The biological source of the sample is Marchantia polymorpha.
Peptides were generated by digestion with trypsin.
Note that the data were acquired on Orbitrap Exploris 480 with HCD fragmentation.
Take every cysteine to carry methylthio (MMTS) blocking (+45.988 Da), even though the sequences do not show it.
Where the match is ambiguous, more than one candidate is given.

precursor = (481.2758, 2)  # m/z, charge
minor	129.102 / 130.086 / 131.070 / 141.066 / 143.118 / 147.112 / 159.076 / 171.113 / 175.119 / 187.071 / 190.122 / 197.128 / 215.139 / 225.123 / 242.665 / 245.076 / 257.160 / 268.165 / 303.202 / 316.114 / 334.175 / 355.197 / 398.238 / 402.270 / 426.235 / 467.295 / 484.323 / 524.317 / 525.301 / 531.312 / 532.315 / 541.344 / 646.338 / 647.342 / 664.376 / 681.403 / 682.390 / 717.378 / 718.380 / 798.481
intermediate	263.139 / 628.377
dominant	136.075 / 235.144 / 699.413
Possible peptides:
  YVASGPLVR (prob. 99%)
Mods: none; Chemical formula: C44H72N12O12; Monoisotopic mass: 960.5393 Da; Explained intensity: 84%; Bond coverage: 6 of 8; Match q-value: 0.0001; Protein: Lipoyl synthase, chloroplastic (LIP1P, A0AAF6ATP4); Location: 377-385; Stretches of unproven order: P6-V8
Explained peaks: 699.41 = y7, 136.08 = immonium Y, 235.14 = a2, 628.38 = y6, 263.14 = b2, 798.48 = y8, 541.34 = y5, 175.12 = y1, 484.32 = y4, 681.40 = y7-H2O, 682.39 = y7-NH3, 159.08 = internal-AS, 524.32 = y5-NH3, 143.12 = internal-VA-CO, 467.30 = y4-NH3, 141.07 = internal-AS-H2O, 268.17 = internal-GPL, 334.18 = b3, 355.20 = internal-SGPL, 171.11 = internal-VA, 242.67 = y4++, 257.16 = y2-NH3
Probably mixed in: ELADEVGVK [z=2] - 147.11 = y1, 303.20 = y3, 402.27 = y4, 531.31 = y5, 646.34 = y6, 717.38 = y7